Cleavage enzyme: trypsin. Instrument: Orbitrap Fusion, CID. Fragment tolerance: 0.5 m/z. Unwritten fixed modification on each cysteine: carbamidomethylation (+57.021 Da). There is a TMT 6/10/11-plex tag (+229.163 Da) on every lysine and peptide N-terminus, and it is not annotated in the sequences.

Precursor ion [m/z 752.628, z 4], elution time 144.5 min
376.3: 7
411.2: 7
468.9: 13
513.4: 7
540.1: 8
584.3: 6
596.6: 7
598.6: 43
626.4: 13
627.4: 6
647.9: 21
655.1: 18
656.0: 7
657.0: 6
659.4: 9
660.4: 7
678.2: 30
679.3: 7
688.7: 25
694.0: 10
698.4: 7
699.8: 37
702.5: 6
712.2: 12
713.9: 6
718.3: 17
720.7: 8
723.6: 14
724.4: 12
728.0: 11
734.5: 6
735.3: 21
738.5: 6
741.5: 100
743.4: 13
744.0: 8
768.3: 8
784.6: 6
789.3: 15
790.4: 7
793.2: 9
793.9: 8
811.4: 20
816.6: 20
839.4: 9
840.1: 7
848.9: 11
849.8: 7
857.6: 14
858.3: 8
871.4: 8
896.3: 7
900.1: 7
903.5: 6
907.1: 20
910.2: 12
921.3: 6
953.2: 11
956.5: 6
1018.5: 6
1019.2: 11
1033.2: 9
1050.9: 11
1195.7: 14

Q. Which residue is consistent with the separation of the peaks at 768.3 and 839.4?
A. The residue mass of alanine (A) is 71.0, which matches the gap of 71.1.

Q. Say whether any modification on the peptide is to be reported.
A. Yes. The peptide carries the following: oxidation on M23.

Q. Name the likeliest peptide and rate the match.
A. ALVLYYNEVQSCQAQTAALDAFM[Oxidation]R
Reliability: 99%

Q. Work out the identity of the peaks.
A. y3 468.9 | b3 513.4 | y4 540.1 | b4 626.4 | b4 isotope 627.4 | y5 655.1 | y5 isotope 656.0 | y6 768.3 | b5 789.3 | b5 isotope 790.4 | y14(2+) 793.2 | y7 839.4 | y15(2+) 857.6 | y16(2+) 907.1 | y8 910.2

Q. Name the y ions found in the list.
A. y3, y4, y5, y6, y7, y8, y14, y15 and y16.